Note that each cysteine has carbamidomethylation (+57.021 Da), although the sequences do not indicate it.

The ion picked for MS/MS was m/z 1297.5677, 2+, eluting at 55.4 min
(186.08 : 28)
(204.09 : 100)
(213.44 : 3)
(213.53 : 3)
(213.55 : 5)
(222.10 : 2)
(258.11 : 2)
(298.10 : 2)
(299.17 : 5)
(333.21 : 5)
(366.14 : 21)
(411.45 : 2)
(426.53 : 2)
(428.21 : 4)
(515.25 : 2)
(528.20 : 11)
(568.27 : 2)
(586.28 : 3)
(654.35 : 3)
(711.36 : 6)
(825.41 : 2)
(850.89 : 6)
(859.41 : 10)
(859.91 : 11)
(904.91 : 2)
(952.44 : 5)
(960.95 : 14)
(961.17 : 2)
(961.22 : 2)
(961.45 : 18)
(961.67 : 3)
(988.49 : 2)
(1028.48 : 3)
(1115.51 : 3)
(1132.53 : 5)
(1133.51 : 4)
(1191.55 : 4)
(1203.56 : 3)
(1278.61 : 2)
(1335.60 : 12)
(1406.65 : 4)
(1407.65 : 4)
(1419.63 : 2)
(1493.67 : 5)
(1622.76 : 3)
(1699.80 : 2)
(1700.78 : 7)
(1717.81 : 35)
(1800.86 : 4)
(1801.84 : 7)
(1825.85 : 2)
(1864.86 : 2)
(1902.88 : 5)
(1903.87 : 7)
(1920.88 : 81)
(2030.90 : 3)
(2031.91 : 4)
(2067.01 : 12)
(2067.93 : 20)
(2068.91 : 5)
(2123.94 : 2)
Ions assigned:
HexNAc: 204.09
Y1: 1920.88
Y0: 1717.81
HexNAc-H2O: 186.08
HexHexNAc: 366.14
Y1^2 iso1: 961.45
Y1^2: 960.95
Y0^2 iso1: 859.91
Hex2HexNAc: 528.20
Y0^2: 859.41
y7: 711.36
y3: 333.21
y11: 1132.53
b3: 299.17
b4: 428.21
b6: 586.28
y12: 1203.56
y11-17: 1115.51
y6: 654.35
y8: 825.41
QE internal: 258.11
b6-18: 568.27
y14: 1419.63
Y2: 2123.94
y9: 988.49
b5: 515.25
Proposed sequence: LGQESAGSYNGSSFSVK plus an N-glycan near 876 Da; its composition is open, highly likely

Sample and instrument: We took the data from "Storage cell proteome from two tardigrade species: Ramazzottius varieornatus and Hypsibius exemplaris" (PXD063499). Species in the dataset: Ramazzottius varieornatus and Hypsibius exemplaris. Conditions of this sample: material: storage cells; treatment: starved 48 h. Enzymatic digestion was performed using trypsin. Run on Orbitrap Exploris 480, fragmented with HCD.